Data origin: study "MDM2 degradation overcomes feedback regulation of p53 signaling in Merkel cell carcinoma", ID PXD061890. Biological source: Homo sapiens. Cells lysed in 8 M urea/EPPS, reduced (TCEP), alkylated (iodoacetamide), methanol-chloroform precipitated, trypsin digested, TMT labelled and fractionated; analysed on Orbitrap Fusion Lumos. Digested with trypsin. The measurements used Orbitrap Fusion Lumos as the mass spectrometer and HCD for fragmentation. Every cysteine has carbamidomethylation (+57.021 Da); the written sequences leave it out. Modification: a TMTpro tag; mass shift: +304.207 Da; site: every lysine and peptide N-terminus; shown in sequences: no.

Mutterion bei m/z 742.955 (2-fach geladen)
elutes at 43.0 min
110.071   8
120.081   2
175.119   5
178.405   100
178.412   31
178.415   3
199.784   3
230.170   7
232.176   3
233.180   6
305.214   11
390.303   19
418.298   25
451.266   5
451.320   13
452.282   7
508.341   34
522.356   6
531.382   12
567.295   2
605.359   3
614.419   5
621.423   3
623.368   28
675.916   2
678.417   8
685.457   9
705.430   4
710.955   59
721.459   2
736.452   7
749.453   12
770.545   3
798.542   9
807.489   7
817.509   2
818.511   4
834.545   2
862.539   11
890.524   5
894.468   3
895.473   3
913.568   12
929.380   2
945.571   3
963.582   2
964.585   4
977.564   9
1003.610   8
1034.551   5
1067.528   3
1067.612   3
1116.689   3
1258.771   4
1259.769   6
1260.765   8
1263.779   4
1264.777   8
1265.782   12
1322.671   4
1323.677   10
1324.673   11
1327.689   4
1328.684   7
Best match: ILM(ox)AIN(deam)GK
ID confidence: very strong
Modified residues: oxidation on M3 and deamidation on N6 | Molecular formula: C54[13C]14H119N11[15N]4O18S | Explained intensity: 50% | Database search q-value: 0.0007 | Measured neutral mass: 1483.895 Da
Fragment annotation:
305.214 tag ion
390.303 a1+
418.298 b1+
451.320 y1+
508.341 y2+
531.382 b2+
605.359 y3-H2O+
614.419 b3-CH4SO+
623.368 y3+
678.417 b3+
685.457 b4-CH4SO+
710.955 precursor-CH4SO++
721.459 a4+
736.452 y4+
749.453 b4+
798.542 b5-CH4SO+
807.489 y5+
834.545 a5+
862.539 b5+
890.524 y6-CH4SO+
913.568 b6-CH4SO+
977.564 b6+
1003.610 y7-CH4SO+
1067.612 y7+